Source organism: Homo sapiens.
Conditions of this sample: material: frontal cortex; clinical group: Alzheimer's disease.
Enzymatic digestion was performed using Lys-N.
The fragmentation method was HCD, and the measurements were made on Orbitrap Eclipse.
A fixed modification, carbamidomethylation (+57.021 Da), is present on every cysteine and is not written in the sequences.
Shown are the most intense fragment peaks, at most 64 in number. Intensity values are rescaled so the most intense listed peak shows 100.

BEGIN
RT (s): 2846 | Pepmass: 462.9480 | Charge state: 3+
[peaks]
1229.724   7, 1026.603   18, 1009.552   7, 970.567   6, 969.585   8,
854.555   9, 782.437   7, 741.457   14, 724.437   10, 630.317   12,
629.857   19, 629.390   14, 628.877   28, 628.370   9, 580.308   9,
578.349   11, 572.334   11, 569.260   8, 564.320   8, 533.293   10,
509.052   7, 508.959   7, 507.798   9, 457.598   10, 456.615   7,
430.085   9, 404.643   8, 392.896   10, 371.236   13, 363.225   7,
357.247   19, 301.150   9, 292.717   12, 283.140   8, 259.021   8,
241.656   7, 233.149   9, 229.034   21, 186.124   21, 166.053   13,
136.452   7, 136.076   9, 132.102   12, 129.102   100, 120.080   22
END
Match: KIRTIELDGKTI (confidence 99%)
Mods: none
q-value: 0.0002
Fragment annotation:
132.10: y1
233.15: y2
241.66: b4-NH3(2+)
301.15: int. DGK
371.24: b6(2+)
533.29: y5
564.32: y10-H2O(2+)
628.37: b11(2+)
724.44: b6-NH3
741.46: b6
854.56: b7
969.59: b8
1009.55: b9-NH3
1026.60: b9